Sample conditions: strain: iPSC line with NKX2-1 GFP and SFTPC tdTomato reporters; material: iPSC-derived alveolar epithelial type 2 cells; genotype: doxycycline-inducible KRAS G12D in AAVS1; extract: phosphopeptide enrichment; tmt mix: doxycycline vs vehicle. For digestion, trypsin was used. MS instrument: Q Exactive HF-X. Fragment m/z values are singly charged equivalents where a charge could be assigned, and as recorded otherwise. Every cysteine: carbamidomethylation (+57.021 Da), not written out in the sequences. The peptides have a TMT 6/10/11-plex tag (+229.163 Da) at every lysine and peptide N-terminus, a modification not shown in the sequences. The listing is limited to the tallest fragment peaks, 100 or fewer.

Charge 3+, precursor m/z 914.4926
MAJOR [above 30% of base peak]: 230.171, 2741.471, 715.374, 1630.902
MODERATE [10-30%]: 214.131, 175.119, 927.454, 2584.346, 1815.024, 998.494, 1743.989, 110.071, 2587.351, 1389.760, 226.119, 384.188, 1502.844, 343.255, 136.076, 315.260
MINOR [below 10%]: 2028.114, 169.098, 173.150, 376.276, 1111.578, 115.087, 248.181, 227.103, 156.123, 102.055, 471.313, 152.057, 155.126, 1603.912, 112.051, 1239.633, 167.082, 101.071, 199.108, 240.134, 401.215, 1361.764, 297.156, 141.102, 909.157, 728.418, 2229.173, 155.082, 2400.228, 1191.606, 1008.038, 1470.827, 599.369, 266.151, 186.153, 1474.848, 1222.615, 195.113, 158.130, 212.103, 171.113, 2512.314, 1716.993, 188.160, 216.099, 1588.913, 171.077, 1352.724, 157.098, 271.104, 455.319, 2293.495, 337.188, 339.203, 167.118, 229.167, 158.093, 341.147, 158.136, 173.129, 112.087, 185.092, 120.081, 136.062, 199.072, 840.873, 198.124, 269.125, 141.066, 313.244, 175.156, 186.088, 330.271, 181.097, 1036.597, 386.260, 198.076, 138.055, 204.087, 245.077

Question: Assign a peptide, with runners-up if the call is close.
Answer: IQQESGCKIQIAPDSGGLPER
Chance of being right: 0.99

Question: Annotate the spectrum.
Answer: 101.071 (Q immonium), 102.055 (E immonium), 112.087 (R-NH3 immonium), 158.093 (y1-NH3), 175.119 (y1), 230.171 (intact tag), 315.260 (a1), 343.255 (b1), 384.188 (y3-NH3), 401.215 (y3), 471.313 (b2), 599.369 (b3), 715.374 (y7), 728.418 (b4), 927.454 (y9), 998.494 (y10), 1111.578 (y11), 1191.606 (y20-NH3²⁺), 1222.615 (y12-NH3), 1239.633 (y12), 1352.724 (y13), 1361.764 (a8), 1389.760 (b8), 1474.848 (a9), 1502.844 (b9), 1630.902 (b10), 1743.989 (b11), 1815.024 (b12), 2741.471 (p)

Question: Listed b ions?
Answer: b1, b2, b3, b4, b8, b9, b10, b11 and b12.

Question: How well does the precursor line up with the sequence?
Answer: m/z calculated: 914.4934. Resulting error: -0.9 ppm.